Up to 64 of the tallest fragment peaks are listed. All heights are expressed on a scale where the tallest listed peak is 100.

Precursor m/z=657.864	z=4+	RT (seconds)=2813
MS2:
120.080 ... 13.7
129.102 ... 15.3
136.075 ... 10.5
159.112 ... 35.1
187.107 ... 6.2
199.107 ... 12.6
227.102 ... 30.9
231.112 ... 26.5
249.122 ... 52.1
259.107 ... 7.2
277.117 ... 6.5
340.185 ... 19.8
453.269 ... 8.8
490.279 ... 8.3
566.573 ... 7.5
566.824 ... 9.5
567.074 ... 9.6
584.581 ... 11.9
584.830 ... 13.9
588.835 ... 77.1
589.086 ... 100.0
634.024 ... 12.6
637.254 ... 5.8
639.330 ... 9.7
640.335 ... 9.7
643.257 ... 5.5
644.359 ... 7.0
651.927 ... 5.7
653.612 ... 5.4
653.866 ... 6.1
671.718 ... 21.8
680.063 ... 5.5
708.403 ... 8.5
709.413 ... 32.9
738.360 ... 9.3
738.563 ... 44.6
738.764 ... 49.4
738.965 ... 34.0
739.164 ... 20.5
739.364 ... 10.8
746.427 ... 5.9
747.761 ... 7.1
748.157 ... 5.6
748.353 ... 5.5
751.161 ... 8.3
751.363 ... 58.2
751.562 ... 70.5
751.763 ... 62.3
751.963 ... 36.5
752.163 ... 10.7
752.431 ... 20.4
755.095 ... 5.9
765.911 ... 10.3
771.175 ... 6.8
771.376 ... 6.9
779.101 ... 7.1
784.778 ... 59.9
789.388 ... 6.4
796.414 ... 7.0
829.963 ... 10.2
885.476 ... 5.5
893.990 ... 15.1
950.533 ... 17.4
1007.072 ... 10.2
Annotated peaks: 120.080 = imm. F; 249.122 = a2; 259.107 = b2-H2O; 277.117 = b2; 340.185 = int PEI; 453.269 = int PEII; 588.835 = y21 4+; 589.086 = y21 4+ iso1; 634.024 = y17 3+; 644.359 = y12 2+; 653.612 = precursor-NH3 4+; 653.866 = precursor-NH3 4+ iso1; 671.718 = y18 3+; 708.403 = y13 2+; 709.413 = y19 3+; 752.431 = y20 3+; 765.911 = y14 2+; 784.778 = y21 3+; 796.414 = y7; 829.963 = y15 2+; 885.476 = y16-NH3 2+; 893.990 = y16 2+; 950.533 = y17 2+; 1007.072 = y18 2+
Call: EFPEIIIQKDKAIVAHNRHGNKA 99%
Mods: none
Elemental formula: C117H190N36O33
Share of listed intensity explained: 43%
Cleavages seen: 11 of 22
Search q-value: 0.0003
Source protein: Platelet endothelial cell adhesion molecule (PECAM1, P16284)
Location: 266-288

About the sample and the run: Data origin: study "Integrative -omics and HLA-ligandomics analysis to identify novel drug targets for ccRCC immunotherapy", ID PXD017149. Organism: Homo sapiens. Recorded for this sample: material: tumor tissue; clinical group: clear cell renal cell carcinoma; extract: HLA class II peptides (Tü39 and L243 immunoprecipitation). No digest: the peptides were measured without adding a protease. Instrument used: LTQ Orbitrap. Fragmentation used: HCD.